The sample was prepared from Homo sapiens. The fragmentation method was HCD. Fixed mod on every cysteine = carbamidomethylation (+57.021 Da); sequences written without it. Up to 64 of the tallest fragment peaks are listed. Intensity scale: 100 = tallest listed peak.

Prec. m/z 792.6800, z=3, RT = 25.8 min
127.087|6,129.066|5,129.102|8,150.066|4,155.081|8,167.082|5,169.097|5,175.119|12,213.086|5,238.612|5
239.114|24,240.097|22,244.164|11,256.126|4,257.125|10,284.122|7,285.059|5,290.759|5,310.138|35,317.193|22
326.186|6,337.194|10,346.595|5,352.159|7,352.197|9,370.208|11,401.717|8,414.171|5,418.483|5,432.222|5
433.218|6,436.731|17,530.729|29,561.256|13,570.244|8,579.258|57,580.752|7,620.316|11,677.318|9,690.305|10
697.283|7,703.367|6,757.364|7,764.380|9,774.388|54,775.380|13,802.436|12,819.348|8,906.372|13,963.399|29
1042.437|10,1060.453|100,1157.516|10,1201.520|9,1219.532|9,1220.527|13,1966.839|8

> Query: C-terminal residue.
R = arginine.

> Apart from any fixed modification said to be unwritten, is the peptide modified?
No, nothing to report.

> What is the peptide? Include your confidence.
GLGHPASPGGSEDGPPGSEEEDAAR
Confidence in the match: confident, 99%
Next best: none close

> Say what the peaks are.
175.119 y1+, 317.193 y3+, 432.222 y4+, 561.256 y5+, 690.305 y6+, 819.348 y7+, 906.372 y8+, 963.399 y9+, 1060.453 y10+, 530.729 y10++, 1157.516 y11+, 579.258 y11++, 620.316 b7+, 774.388 b9+, 1219.532 b14+, 1042.437 y10-H2O+, 570.244 y11-H2O++, 1201.520 b14-H2O+, 127.087 internal PG-CO, 155.081 internal PG, 169.097 internal PA, 1220.527 b14+ iso1

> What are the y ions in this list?
y1, y3, y4, y5, y6, y7, y8, y9, y10 and y11.